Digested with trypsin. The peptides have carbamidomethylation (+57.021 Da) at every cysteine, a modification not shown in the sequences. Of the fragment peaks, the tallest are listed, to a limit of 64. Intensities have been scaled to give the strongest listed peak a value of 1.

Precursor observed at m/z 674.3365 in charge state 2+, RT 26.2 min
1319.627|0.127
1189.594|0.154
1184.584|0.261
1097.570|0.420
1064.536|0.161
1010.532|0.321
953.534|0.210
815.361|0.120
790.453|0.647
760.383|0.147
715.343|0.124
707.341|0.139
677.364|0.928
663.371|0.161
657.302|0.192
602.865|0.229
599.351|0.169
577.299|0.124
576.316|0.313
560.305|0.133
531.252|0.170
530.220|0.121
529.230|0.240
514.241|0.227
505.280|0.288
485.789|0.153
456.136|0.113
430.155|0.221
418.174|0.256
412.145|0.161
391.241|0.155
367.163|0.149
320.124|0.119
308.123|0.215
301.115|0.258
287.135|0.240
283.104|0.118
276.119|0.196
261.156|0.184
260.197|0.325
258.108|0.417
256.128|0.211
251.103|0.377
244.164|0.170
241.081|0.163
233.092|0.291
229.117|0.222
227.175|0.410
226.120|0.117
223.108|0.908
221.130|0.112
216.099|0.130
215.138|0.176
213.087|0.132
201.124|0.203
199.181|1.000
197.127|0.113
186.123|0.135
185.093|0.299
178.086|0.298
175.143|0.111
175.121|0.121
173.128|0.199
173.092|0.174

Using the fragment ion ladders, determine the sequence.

Precursor at m/z 674.3365 and 2+, hence neutral mass 1346.658 Da.

Series: y; read from: C-terminus; start: water plus a proton (19.018):
y2 260.197: +241.179 = a gap that could be K + L/I
y3 391.241: +131.044 = M
y4 505.280: +114.039 = N
y5 576.316: +71.036 = A
y6 677.364: +101.048 = T
y7 790.453: +113.089 = L/I
y9 1010.532: +220.079 = a gap that could be G + Y
y10 1097.570: +87.038 = S
y11 1184.584: +87.014 = S
MH+ exceeds the last y ion by 163.08, corresponding to Y

From these steps alone: YSS[gap 220.079]LTANM[gap 241.179]. I and L are not distinguished.

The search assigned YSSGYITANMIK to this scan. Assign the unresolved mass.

220.079 Da is GY, whose residues add up to 220.085.
241.179 Da is IK, whose residues add up to 241.179.
Peptide mass: 1346.654 Da (calculated).

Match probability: 99%
Assigned peaks: 223.108 is a2+ | 233.092 is b2-H2O+ | 251.103 is b2+ | 260.197 is y2+ | 287.135 is internal TAN | 308.123 is internal SGY | 320.124 is b3-H2O+ | 391.241 is y3+ | 418.174 is internal TANM | 505.280 is y4+ | 576.316 is y5+ | 677.364 is y6+ | 790.453 is y7+ | 1010.532 is y9+ | 1097.570 is y10+ | 1184.584 is y11+